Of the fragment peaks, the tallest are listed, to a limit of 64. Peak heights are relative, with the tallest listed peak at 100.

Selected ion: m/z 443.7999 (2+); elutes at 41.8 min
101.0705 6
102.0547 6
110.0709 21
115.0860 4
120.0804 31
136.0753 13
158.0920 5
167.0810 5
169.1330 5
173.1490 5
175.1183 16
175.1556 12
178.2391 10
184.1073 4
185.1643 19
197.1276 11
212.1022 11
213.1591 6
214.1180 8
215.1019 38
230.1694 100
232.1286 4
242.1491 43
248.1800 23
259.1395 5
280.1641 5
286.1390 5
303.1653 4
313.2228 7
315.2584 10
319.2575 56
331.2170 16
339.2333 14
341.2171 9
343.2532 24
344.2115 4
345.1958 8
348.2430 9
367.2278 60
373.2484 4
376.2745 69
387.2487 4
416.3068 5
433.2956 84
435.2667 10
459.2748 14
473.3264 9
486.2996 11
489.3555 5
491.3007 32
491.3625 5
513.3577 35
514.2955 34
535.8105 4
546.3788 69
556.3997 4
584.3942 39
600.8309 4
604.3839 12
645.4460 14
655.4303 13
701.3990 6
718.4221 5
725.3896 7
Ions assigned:
- y1+ +K[+229.1629], 376.2745
- y2+ +G, 433.2956
- y3+ +I, 546.3788
- y4+ +V, 645.4460
- b3+ +AGL, 242.1491
- b4+ +V, 341.2171
- a2+, 101.0705
- a4+, 313.2228
- intact tag, 230.1694
Candidate sequences:
1) AGLVIGK[+229.1629] [0.90]
Modifications: a TMT 6/10/11-plex tag on K7 | Elemental formula: C38[13C]4H76N9[15N]O10 | Calculated monoisotopic mass: 885.5850 Da | Explained intensity: 35% | Backbone bonds with an ion: 4 of 6 | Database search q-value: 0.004 | Residues whose order the peaks leave open: A1-L3

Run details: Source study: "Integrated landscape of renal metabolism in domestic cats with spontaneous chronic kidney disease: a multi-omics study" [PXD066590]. Material from Felis catus was analysed. The sample: material: kidney cortex. The proteins were cleaved with trypsin. The instrument used was Orbitrap Fusion Lumos.